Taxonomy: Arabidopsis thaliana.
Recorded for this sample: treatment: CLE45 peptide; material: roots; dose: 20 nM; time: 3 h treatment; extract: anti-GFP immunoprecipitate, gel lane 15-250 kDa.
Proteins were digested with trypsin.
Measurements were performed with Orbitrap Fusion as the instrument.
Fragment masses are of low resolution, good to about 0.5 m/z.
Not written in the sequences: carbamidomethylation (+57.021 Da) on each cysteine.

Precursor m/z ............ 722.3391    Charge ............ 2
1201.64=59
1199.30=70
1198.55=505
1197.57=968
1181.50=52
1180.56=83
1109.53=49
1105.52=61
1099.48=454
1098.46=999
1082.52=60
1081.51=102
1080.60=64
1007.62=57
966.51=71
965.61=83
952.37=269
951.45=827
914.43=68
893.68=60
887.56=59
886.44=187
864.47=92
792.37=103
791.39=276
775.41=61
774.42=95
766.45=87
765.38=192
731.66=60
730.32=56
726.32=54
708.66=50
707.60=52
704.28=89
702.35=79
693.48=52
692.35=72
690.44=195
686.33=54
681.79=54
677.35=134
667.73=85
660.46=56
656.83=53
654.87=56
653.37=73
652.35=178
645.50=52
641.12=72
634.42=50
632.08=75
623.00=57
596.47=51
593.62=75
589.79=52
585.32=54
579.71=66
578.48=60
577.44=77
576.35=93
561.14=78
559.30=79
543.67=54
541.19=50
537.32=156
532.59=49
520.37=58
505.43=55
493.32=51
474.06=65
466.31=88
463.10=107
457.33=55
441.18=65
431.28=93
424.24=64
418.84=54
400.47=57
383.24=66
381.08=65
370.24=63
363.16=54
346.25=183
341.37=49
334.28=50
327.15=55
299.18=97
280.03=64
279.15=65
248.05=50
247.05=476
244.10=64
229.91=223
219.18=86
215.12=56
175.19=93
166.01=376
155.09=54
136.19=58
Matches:
* VM[Oxidation]VFCNTLNSSR, firm, 99%
Modified residues: oxidation on M2 | Molecular formula: C59H98N18O20S2 | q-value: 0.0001 | Protein: DEAD-box ATP-dependent RNA helicase 39 (RH39, Q56X76) | Measured neutral mass: 1442.664 Da
Peak labels: 1098.46: y9 | 1197.57: y10 | 951.45: y8 | 1198.55: y10 M+1 | 247.05: b2 | 1099.48: y9 M+1 | 791.39: y7 | 952.37: y8 M+1 | 346.25: b3 | 677.35: y6 | 463.10: y4 | 792.37: y7 M+1 | 1081.51: y9-NH3 | 774.42: y7-NH3 | 175.19: y1 | 576.35: y5 | 219.18: a2 | 1180.56: y10-NH3 | 559.30: y5-NH3 | 244.10: y2-H2O | 775.41: y7-NH3 M+1 | 1082.52: y9-NH3 M+1 | 1181.50: y10-NH3 M+1 | 493.32: b4